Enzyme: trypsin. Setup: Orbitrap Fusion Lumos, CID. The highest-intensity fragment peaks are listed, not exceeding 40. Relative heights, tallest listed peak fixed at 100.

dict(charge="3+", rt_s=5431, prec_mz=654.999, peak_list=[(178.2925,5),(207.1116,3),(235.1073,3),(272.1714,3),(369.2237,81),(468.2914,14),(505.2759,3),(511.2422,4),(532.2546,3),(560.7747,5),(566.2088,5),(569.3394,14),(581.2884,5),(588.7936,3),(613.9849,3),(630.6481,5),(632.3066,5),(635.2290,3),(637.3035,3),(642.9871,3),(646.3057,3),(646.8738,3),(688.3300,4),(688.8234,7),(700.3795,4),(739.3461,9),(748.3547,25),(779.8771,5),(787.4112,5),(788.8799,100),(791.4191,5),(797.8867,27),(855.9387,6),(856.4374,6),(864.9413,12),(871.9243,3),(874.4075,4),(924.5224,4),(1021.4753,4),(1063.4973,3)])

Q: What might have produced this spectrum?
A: AYEDSSPSLLLSMTVPPR, 99%

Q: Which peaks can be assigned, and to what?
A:
369.2237  y3
569.3394  y5
468.2914  y4
864.9413  y16++
856.4374  y16-NH3++
855.9387  y16-H2O++
566.2088  b5
787.4112  y7
791.4191  y15-H2O++
700.3795  y6
1063.4973  b10
635.2290  b6-H2O
235.1073  b2
646.8738  y12-H2O++
272.1714  y2
207.1116  a2

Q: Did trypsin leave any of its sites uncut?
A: No site was missed.

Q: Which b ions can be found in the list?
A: b2, b5 and b10.

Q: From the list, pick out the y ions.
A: y2, y3, y4, y5, y6, y7 and y16.